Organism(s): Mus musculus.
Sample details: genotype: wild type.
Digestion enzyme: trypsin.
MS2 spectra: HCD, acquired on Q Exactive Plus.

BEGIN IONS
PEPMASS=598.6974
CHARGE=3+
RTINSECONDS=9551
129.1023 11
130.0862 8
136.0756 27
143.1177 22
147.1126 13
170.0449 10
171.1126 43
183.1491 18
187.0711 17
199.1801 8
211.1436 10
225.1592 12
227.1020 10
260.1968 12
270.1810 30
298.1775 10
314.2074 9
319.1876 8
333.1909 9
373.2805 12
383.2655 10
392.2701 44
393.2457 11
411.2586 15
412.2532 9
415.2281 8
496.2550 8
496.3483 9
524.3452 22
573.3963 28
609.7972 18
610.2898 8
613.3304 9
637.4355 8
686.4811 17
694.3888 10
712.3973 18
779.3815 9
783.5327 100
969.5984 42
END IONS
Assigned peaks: 783.53 (y7) | 392.27 (y7^2) | 171.11 (b2) | 969.60 (y9) | 270.18 (b3) | 573.40 (y5) | 524.35 (int. PLSLL) | 143.12 (a2) | 712.40 (b9) | 183.15 (int. PL-CO) | 187.07 (int. GQ[Deamidated]) | 686.48 (y6) | 411.26 (int. PLSL) | 147.11 (y1) | 373.28 (y3) | 260.20 (y2) | 129.10 (y1-H2O) | 298.18 (int. PLS) | 211.14 (int. PL) | 227.10 (int. Q[Deamidated]P) | 694.39 (b9-H2O) | 383.27 (b4) | 314.21 (int. LSL) | 130.09 (y1-NH3)
Hits: {"VAVLGASGGIGQ[Deamidated]PLSLLLK": "95%"}
Molecular formula: C82H144N20O24
Theoretical neutral mass: 1793.0662 Da
Precursor mass error: +2.3 ppm
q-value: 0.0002
Source protein: Malate dehydrogenase, mitochondrial (Mdh2, P08249)
Protein positions: 27-45
Species: Mus musculus